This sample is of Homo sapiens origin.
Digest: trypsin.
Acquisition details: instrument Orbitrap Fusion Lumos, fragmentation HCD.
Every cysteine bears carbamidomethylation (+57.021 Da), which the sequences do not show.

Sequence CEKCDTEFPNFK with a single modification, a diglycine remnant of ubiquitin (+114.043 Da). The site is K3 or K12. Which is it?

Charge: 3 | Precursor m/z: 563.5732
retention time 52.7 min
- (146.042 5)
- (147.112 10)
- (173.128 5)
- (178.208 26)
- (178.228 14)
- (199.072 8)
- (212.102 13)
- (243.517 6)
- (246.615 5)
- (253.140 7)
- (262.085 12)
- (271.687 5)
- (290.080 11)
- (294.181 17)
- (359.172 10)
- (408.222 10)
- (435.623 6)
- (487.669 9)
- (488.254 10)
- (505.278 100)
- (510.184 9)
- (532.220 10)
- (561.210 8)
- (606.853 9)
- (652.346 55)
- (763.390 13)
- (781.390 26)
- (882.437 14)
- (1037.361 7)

What is seen for y4 at 505.278, y5 at 652.346 and y6 at 781.390 fits K3 and does not fit K12. The modification is placed on K3, which gives CEK[GG]CDTEFPNFK.

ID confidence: near certain
Ions assigned: {"y1": 147.112, "y2": 294.181, "y3": 408.222, "y4": 505.278, "y4^2+": 253.140, "y5": 652.346, "y6": 781.390, "y7": 882.437, "b2": 290.080, "b3": 532.220, "b7": 1037.361, "y4-NH3": 488.254, "y6-H2O": 763.390, "b7-H2O^2+": 510.184, "a2": 262.085, "internal PN": 212.102, "internal FPN": 359.172}